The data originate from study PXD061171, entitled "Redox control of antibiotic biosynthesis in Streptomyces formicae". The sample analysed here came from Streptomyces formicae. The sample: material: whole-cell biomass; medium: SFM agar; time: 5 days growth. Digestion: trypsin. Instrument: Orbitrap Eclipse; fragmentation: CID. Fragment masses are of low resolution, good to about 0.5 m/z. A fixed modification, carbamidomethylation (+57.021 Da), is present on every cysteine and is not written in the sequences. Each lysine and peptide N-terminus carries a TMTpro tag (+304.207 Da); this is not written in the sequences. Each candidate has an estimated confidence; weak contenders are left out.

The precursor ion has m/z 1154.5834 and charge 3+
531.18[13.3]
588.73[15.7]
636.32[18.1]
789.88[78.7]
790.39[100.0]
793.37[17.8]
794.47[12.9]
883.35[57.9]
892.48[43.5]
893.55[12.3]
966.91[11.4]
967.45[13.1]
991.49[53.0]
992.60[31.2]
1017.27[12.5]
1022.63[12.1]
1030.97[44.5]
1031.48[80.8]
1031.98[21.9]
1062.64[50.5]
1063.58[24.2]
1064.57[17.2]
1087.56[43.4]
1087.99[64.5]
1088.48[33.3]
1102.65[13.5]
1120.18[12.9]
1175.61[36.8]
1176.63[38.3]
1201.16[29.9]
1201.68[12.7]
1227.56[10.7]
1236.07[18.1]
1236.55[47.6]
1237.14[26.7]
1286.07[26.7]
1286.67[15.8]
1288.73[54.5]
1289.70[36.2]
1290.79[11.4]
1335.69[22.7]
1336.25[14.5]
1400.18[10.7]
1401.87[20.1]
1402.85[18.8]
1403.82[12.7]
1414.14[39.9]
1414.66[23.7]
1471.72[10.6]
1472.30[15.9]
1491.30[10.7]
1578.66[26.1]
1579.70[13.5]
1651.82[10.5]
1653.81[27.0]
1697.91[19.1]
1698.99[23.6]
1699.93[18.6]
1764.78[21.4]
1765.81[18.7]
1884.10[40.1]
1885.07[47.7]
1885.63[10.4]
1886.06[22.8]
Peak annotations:
y7: 793.37
y8: 892.48
y9: 991.49
y10: 1062.64
y11: 1175.61
y12: 1288.73
y13: 1401.87
y16: 1697.91
y17: 1884.10
y26++: 1414.14
y27++: 1471.72
b3: 636.32
b7++: 531.18
b8: 1176.63
b8++: 588.73
b12: 1578.66
b12++: 789.88
b13: 1764.78
b13++: 883.35
b15++: 966.91
b16++: 1030.97
b17++: 1087.99
b20++: 1236.55
b21++: 1286.07
b23++: 1400.18
b20-NH3++ or b20-H2O++: 1227.56
y8 13C: 893.55
y9 13C: 992.60
y10 13C: 1063.58
y12 13C: 1289.70
y13 13C: 1402.85
b12 13C: 1579.70
y16 13C: 1698.99
b13 13C: 1765.81
y17 13C: 1885.07
Sequence: SEDRPGDDAESDWPAQILLAVVETVSTTR
Estimated confidence: 0.99
Other candidates: none found
Calculated mass: 3460.7283 Da
Precursor error: +0.0 ppm
Explained intensity: 62%
Bond coverage: 15 of 28
Stretches of unproven order: S1-E2, R4-D7, A9-D12, P14-A15, T24-R29